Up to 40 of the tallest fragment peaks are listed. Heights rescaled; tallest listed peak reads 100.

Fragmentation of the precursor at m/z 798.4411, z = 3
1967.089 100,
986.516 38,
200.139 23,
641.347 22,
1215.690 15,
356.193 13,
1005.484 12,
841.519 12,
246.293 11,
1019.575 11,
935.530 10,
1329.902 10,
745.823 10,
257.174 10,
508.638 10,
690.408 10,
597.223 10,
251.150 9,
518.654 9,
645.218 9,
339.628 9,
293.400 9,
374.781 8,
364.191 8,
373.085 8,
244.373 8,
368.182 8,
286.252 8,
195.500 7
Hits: unknown

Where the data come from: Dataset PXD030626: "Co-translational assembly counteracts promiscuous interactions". The sample was obtained from Saccharomyces cerevisiae. The sample: material: affinity pull-down eluate. Peptides were generated by digestion with trypsin. Instrument used: Orbitrap Fusion Lumos. Fragment peaks have been charge-reduced to 1+ wherever their charge could be determined.